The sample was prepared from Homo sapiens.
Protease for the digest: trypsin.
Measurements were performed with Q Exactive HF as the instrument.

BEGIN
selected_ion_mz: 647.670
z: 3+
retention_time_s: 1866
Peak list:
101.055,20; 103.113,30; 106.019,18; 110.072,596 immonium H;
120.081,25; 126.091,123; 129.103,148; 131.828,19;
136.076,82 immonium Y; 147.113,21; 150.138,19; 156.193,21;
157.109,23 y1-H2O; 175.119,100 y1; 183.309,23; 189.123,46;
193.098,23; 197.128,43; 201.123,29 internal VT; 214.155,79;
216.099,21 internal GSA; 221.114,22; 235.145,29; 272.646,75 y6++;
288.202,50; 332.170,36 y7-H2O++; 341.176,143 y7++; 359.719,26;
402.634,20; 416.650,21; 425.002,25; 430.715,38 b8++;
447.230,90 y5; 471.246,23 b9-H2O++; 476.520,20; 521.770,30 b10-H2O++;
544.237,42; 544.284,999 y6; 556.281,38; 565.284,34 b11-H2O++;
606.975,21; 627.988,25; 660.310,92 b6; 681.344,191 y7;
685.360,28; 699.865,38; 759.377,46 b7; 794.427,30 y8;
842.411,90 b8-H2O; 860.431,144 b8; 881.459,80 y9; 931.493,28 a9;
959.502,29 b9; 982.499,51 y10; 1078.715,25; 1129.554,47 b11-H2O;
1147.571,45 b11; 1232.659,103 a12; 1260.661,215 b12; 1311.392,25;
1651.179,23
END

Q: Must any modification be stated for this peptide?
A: No.

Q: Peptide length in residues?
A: 19 residues in total.

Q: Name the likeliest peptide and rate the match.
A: RPAYGDVTVTSLHPGGSAR (99%)

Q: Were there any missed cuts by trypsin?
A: None present.